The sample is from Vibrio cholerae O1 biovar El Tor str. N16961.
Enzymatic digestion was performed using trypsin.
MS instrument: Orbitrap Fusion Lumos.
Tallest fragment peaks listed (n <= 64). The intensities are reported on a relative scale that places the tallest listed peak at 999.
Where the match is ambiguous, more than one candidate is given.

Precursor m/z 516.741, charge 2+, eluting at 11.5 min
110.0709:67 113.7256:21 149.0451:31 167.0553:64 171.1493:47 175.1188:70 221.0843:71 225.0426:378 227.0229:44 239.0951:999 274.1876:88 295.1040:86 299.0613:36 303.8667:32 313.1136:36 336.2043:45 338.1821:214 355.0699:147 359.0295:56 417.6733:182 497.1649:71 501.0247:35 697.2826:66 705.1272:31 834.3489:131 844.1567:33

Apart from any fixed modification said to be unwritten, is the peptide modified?
No reportable modification.

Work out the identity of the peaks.
175.1188	y1 +R
338.1821	y2 +Y
697.2826	y5 +EDD
834.3489	y6 +H
417.6733	y6++
336.2043	b3 +VVH
171.1493	a2
497.1649	internal HEDD
110.0709	imm. H

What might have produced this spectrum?
VVHEDDYR, 0.98

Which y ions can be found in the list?
y1, y2, y5 and y6.

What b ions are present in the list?
b3.

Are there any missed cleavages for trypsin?
Missed cleavages: none.

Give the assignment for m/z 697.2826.
The ion at m/z 697.2826 is y5, corresponding to the last 5 residues (EDDYR), charge 1+.